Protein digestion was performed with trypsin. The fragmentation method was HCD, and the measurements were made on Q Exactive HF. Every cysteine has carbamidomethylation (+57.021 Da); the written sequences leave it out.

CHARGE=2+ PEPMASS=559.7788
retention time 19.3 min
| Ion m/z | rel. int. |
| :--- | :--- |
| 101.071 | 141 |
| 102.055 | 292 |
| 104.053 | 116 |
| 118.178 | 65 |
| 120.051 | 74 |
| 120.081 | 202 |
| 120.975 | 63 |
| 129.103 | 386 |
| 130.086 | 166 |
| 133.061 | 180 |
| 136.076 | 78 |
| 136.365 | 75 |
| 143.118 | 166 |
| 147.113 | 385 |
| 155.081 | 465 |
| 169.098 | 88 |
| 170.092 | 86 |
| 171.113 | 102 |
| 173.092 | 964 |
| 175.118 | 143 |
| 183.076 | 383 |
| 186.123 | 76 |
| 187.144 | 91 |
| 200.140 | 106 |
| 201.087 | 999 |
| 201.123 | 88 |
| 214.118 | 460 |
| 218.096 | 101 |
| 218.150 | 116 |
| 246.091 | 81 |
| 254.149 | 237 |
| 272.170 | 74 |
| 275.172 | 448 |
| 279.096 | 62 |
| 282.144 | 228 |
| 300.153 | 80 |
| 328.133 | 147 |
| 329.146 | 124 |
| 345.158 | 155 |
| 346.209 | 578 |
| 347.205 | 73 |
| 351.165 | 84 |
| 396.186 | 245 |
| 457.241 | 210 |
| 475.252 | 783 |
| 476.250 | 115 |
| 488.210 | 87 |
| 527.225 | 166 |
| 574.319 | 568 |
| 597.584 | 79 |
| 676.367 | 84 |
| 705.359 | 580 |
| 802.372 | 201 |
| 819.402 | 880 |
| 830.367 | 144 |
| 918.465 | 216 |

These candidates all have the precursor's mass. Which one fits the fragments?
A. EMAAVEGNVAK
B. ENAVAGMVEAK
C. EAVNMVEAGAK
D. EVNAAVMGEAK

Answer C: EAVNMVEAGAK. Tally of matched b and y ions: 2 for A, 3 for B, 11 for C and 3 for D.

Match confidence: 0.99
Explained peaks:
147.113: y1
218.150: y2
275.172: y3
346.209: y4
475.252: y5
574.319: y6
705.359: y7
819.402: y8
918.465: y9
201.087: b2
300.153: b3
129.103: y1-H2O
130.086: y1-NH3
200.140: y2-H2O
201.123: y2-NH3
457.241: y5-H2O
802.372: y8-NH3
183.076: b2-H2O
282.144: b3-H2O
396.186: b4-H2O
527.225: b5-H2O
102.055: a1
173.092: a2
143.118: int(AV-CO)
171.113: int(AV)
186.123: int(VN-CO)
214.118: int(VN)
218.096: int(NM-CO)
246.091: int(NM)
329.146: int(EAGA)
345.158: int(VNM)
104.053: imm. M